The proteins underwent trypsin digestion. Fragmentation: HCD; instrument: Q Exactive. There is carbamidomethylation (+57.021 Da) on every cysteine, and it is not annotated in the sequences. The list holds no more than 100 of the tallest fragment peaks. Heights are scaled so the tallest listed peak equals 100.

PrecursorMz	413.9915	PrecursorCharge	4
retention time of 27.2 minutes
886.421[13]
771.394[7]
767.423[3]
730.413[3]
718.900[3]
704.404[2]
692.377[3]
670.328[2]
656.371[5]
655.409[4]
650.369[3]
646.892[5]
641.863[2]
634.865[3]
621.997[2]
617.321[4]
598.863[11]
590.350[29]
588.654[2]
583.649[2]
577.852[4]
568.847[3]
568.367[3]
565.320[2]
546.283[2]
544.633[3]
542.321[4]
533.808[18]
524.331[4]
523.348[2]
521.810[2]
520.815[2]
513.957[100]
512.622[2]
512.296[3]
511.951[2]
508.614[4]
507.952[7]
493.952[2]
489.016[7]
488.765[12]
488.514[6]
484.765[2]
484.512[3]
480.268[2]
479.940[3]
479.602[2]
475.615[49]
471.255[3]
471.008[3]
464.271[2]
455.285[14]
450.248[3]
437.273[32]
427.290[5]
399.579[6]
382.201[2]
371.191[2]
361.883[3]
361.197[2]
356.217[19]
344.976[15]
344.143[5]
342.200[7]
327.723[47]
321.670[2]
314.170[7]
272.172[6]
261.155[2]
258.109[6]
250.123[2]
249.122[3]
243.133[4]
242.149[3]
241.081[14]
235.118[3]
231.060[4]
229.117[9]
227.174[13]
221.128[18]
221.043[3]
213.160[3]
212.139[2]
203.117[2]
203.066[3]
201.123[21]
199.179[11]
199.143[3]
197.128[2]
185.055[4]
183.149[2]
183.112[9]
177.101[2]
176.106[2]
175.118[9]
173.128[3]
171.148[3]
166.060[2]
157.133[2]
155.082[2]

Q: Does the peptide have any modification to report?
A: No, none.

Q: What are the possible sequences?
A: LDDIIGRTDILRPR
Confidence in the match: confident, 99%

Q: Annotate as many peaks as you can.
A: {"175.118": "y1", "199.179": "int II-CO", "201.123": "a2", "203.066": "int DD-CO", "227.174": "int II", "229.117": "b2", "231.060": "int DD", "272.172": "y2", "327.723": "y5 2+", "342.200": "int DII", "344.143": "b3", "361.883": "y9 3+", "399.579": "y10 3+", "437.273": "y11 3+", "475.615": "y12 3+", "513.957": "y13 3+", "523.348": "y4-H2O", "524.331": "y4-NH3", "533.808": "y9-NH3 2+", "542.321": "y9 2+", "590.350": "y10-NH3 2+", "598.863": "y10 2+", "646.892": "y11-NH3 2+", "655.409": "y11 2+", "704.404": "y12-NH3 2+"}

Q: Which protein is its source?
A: glutamate synthase (ferredoxin) (LOC104241431, A0A1U7Y601, Nicotiana sylvestris), residues 1291 to 1304; the same sequence is also encoded elsewhere (other genes: 4).

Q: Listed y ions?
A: y1, y2, y5, y9, y10, y11, y12 and y13.

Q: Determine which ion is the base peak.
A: The m/z 513.957 peak is y13 3+, meaning the last 13 residues (DDIIGRTDILRPR), charge 3+.

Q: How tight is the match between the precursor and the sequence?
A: m/z (calc) = 413.9915; error = 0.0 ppm.